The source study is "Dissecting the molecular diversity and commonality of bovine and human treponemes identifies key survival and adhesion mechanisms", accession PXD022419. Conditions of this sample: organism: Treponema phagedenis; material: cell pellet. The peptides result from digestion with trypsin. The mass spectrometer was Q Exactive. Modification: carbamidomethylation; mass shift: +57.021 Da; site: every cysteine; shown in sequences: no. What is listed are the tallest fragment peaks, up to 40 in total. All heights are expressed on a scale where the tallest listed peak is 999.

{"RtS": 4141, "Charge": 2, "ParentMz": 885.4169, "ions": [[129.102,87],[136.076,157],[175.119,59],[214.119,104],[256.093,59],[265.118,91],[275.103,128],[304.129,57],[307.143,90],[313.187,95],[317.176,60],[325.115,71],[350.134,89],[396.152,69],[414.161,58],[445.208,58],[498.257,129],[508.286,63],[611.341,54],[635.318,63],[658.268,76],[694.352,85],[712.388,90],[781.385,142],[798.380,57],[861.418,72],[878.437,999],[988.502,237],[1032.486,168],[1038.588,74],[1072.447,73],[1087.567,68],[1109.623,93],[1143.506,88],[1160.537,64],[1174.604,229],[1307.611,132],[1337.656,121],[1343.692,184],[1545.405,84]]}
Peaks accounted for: y1-H2O 129.102, imm(Y) 136.076, a2 265.118, b2-H2O 275.103, y2 307.143, b3 350.134, b4-H2O 445.208, y5 635.318, y6 798.380, y8 1032.486, y9-NH3 1143.506, y9 1160.537, y10 1307.611
Match: EYGLFQFSYTNLCK
How sure: secure, 99%
Molecular formula: C82H116N18O24S
Theoretical neutral mass: 1768.8131 Da
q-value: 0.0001
Measured neutral mass: 1768.819 Da
Stretches of unproven order: E1-G3, F7-S8, T10-L12, C13-K14
Probable co-eluting peptide: DGTSAYSVFETLSYTK (2+), giving y4 498.257, y5 611.341, y6 712.388, y8 988.502, y9 1087.567, y10 1174.604, y11 1337.656